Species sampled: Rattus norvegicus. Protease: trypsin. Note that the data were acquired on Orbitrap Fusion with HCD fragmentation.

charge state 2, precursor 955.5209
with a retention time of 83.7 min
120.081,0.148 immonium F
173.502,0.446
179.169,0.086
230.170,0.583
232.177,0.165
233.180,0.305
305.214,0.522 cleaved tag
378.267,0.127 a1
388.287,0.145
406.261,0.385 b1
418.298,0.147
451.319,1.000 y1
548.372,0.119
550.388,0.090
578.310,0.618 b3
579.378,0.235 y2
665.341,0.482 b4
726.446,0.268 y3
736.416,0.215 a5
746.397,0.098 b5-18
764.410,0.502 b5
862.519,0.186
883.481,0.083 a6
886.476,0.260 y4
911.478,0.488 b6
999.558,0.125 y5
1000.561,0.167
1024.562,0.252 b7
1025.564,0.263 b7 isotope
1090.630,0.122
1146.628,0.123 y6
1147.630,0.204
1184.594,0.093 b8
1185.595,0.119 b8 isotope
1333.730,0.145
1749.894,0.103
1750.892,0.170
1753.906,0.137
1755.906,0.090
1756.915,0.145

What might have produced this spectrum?
(tmtpro)-TGDSVFLC(cam)FQK(tmtpro)
Reliability: firm, 99%

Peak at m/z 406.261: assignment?
m/z 406.261: b1, the first residue (T), charge 1+.

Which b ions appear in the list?
b1, b3, b4, b5, b6, b7 and b8.

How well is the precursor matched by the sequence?
Theory gives m/z 955.5205; the error is then +0.4 ppm.

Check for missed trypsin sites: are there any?
Zero missed sites.